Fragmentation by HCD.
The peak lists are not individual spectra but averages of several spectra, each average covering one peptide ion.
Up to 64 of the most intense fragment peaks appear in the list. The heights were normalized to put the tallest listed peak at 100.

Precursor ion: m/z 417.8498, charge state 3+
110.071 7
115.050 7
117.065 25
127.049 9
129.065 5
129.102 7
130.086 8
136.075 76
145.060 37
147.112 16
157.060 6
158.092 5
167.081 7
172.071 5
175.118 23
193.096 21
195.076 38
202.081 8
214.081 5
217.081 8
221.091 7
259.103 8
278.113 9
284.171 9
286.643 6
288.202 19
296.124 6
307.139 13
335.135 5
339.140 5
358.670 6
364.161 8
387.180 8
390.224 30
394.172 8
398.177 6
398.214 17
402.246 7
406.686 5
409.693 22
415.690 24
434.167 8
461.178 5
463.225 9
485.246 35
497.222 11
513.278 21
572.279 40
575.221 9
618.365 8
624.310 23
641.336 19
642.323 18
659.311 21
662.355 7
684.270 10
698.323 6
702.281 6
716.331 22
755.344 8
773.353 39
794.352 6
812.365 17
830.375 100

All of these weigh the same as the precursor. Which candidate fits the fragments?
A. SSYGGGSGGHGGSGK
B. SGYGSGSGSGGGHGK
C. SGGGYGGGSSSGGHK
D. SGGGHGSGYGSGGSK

C fits best. b and y ions matched in the spectrum: 1 for A, 3 for B, 17 for C and 5 for D.

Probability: 0.99
Peak assignments:
immonium H	110.071
int(GG)	115.050
a2+	117.065
b2-H2O+	127.049
y1-H2O+	129.102
y1-NH3+	130.086
immonium Y	136.075
b2+	145.060
y1+	147.112
int(GGG)	172.071
int(GY-CO)	193.096
b3+	202.081
int(GY)	221.091
b4+	259.103
int(GGY)	278.113
y2+	284.171
y6++	286.643
int(GGGY)	335.135
int(SGGH)	339.140
y8++	358.670
y9++	387.180
y4+	398.214
y10-H2O++	406.686
y10++	415.690
b6-H2O+	461.178
y5+	485.246
y11++	497.222
y6+	572.279
b8-H2O+	575.221
y7+	659.311
y8-H2O+	698.323
y8+	716.331
y9-H2O+	755.344
y9+	773.353
y10-H2O+	812.365
y10+	830.375